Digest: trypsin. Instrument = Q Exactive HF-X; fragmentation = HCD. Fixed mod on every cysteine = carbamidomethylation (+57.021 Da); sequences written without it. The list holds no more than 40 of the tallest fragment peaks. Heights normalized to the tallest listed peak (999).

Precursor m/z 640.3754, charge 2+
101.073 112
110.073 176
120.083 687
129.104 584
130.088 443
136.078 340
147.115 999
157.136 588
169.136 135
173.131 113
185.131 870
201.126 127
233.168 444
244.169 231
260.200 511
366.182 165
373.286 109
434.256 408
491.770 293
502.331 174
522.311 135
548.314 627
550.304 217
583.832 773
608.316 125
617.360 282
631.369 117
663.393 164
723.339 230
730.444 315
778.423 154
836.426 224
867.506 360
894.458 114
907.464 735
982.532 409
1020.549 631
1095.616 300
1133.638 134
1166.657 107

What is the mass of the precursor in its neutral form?
That works out to 1278.736 Da: (m/z − 1.00728) × 2.

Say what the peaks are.
110.073  imm H
129.104  y_1-H2O
130.088  y_1-NH3
147.115  y_1
157.136  a_2
185.131  b_2
260.200  y_2
366.182  internal LDH
373.286  y_3
434.256  y_7^2
491.770  y_8^2
502.331  y_4
522.311  a_5
548.314  y_9^2
550.304  b_5
583.832  y_10^2
617.360  y_5
631.369  parent-H2O^2
663.393  b_6
730.444  y_6
778.423  b_7
867.506  y_7
907.464  b_8
982.532  y_8
1020.549  b_9
1095.616  y_9
1133.638  b_10
1166.657  y_10

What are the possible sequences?
IALDHIDEIIK, secure, 99%

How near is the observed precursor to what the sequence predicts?
From the calculated m/z, 640.3665, an error of +14.0 ppm follows.

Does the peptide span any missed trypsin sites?
Missed sites: 0.

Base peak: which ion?
Identity of m/z 147.115: y_1 - the last residue (K), charge 1+.